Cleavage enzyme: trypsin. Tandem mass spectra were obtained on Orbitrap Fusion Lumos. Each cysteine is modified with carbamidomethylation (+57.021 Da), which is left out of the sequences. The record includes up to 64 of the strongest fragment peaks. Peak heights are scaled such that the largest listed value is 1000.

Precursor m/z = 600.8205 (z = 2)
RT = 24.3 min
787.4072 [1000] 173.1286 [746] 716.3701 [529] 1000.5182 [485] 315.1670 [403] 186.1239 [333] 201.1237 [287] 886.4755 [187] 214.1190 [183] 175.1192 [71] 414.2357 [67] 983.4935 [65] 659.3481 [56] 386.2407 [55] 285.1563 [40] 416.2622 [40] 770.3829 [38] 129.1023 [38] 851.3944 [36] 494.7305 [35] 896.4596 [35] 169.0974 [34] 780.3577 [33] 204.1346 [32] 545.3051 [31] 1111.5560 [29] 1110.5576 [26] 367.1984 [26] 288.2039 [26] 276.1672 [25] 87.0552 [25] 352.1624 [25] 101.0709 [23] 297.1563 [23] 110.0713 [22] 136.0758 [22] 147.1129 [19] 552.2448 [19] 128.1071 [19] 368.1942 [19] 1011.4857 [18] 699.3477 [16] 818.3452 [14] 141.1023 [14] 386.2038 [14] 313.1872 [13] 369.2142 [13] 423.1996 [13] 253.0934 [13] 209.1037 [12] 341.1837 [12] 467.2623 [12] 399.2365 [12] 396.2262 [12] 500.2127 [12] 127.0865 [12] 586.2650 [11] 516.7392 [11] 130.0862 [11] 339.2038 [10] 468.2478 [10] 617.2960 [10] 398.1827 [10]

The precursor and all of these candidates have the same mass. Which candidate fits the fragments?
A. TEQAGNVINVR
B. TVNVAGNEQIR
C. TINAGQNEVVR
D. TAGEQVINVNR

B = TVNVAGNEQIR.

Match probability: 99%
Matched peaks: 175.1192 is y1; 288.2039 is y2; 416.2622 is y3; 545.3051 is y4; 659.3481 is y5; 716.3701 is y6; 787.4072 is y7; 886.4755 is y8; 1000.5182 is y9; 201.1237 is b2; 315.1670 is b3; 414.2357 is b4; 399.2365 is y3-NH3; 699.3477 is y6-NH3; 770.3829 is y7-NH3; 983.4935 is y9-NH3; 297.1563 is b3-H2O; 396.2262 is b4-H2O; 467.2623 is b5-H2O; 468.2478 is b5-NH3; 173.1286 is a2; 386.2407 is a4; 186.1239 is VN-CO internal; 214.1190 is VN internal; 285.1563 is NVA internal; 313.1872 is VNV internal; 87.0552 is N immonium; 101.0709 is Q immonium
Further peaks fit a co-eluting peptide: VDHAYSYYGK (2+), giving 147.1129 is y1; 204.1346 is y2; 352.1624 is b3; 367.1984 is y3; 423.1996 is b4; 586.2650 is b5; 617.2960 is y5; 780.3577 is y6; 851.3944 is y7